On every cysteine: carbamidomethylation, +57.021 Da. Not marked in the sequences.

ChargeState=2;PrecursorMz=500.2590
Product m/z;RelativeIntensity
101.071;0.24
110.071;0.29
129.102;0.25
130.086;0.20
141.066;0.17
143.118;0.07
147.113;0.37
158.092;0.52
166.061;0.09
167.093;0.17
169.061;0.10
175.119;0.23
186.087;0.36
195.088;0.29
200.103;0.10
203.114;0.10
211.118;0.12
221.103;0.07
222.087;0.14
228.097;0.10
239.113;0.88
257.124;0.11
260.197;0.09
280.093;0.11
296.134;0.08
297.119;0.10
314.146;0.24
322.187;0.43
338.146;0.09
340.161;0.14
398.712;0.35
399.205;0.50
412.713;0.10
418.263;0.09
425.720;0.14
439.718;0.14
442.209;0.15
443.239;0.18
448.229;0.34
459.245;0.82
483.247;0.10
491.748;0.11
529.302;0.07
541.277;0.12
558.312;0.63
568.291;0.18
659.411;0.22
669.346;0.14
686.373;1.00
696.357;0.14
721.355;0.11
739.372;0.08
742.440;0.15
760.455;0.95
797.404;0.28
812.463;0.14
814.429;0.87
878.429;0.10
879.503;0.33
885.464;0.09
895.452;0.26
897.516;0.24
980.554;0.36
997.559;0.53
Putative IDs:
  NAQQVHFR | confident
Modified residues: none
Bond coverage: 7 of 7
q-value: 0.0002
Precursor neutral mass: 998.503 Da
Annotated peaks:
175.119 y1
322.187 y2
459.245 y3
558.312 y4
686.373 y5
814.429 y6
885.464 y7
443.239 y7^2
186.087 b2
314.146 b3
541.277 b5
669.346 y5-17
797.404 y6-17
399.205 y6-17^2
169.061 b2-17
296.134 b3-18
297.119 b3-17
158.092 a2
491.748 parent-17^2
200.103 internal-AQ
257.124 internal-QQ
101.071 immonium Q
110.071 immonium H
Probably co-isolated: THTIQGTIK (2+), giving y1 147.113, b2 239.113, y2 260.197, b3 340.161, y4 418.263, y6 659.411, b7 739.372, y7 760.455, y8 897.516

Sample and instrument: Enzyme used for proteolysis: trypsin. Spectra from Orbitrap Fusion Lumos.